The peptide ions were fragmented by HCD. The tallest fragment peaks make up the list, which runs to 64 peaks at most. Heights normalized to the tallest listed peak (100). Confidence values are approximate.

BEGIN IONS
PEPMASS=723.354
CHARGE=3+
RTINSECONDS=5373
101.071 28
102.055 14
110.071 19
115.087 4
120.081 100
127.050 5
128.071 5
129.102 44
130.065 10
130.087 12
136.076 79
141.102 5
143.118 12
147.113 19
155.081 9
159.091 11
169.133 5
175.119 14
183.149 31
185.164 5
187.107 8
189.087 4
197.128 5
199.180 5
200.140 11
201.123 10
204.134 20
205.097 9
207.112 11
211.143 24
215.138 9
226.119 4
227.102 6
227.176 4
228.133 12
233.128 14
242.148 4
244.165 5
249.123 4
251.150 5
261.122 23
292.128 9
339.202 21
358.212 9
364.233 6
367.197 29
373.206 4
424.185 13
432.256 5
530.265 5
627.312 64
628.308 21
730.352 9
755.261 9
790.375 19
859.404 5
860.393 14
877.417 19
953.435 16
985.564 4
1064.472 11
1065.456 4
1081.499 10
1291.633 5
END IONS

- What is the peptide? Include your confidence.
  FGLGNSPGFPLQYYPYYGK, probability 0.99

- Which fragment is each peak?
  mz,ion
101.071,Imm-Q
120.081,Imm-F
129.102,y1-18
130.087,y1-17
136.076,Imm-Y
147.113,y1
155.081,int PG
183.149,int PL-28
187.107,y2-17
204.134,y2
205.097,b2
211.143,int PL
228.133,int GLG
233.128,int YP-28
242.148,int LQ
261.122,int YP
292.128,int QY
339.202,int PLQ
358.212,int FPL
367.197,y3
424.185,int YYP
530.265,y4
627.312,y5
730.352,b8
790.375,y6
859.404,b9-18
860.393,b9-17
877.417,b9
953.435,y7
1064.472,y8-17
1081.499,y8
1291.633,y10

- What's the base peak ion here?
  The signal at m/z 120.081 corresponds to Imm-F, namely the immonium ion of phenylalanine.

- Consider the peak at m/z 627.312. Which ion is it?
  The peak at m/z 627.312 is assigned to y5, which represents the last 5 residues (PYYGK), charge 1+.